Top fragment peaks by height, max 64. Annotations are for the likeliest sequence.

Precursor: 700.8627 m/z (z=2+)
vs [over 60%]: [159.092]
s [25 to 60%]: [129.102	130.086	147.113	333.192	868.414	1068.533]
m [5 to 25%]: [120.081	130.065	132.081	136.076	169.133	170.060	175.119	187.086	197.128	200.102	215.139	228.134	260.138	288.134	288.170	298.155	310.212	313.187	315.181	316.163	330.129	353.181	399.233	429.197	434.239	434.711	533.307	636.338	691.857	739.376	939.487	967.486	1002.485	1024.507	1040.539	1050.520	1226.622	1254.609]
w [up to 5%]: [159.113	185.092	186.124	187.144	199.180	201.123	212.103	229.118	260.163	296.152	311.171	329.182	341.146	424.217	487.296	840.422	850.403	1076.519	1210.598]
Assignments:
| m/z | ion |
|---|---|
| 147.113 | y1 +K |
| 333.192 | y2 +W |
| 434.239 | y3 +T |
| 533.307 | y4 +V |
| 1002.485 | y8 |
| 636.338 | y10++ +LR |
| 399.233 | b3 +ELR |
| 739.376 | b6 +PNE |
| 868.414 | b7 +E |
| 434.711 | b7++ |
| 967.486 | b8 +V |
| 1068.533 | b9 +T |
| 1254.609 | b10 +W |
| 129.102 | y1-H2O |
| 130.086 | y1-NH3 |
| 315.181 | y2-H2O |
| 316.163 | y2-NH3 |
| 850.403 | b7-H2O |
| 1050.520 | b9-H2O |
| 215.139 | a2 |
| 840.422 | a7 |
| 939.487 | a8 |
| 1040.539 | a9 |
| 1226.622 | a10 |
| 691.857 | precursor-H2O++ |
| 201.123 | int VT |
| 212.103 | int PN |
| 229.118 | int EV |
| 260.138 | int TW-CO |
| 288.134 | int TW |
| 341.146 | int PNE |
| 159.092 | Imm-W |
Putative peptide: ELRPNEEVTWK
Match probability: 0.99
Modified residues: none
Bonds covered: 7 of 10
From protein: NADH dehydrogenase [ubiquinone] 1 beta subcomplex subunit 1 (Ndufb1, P0DN34)
Protein positions: 47-57
Order not shown by the fragments: L2-R3, P4-E6

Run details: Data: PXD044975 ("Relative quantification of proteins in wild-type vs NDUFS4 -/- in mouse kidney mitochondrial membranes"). The sample was taken from Mus musculus. The enzyme used for digestion was trypsin. Spectra were recorded on Q Exactive HF using HCD fragmentation.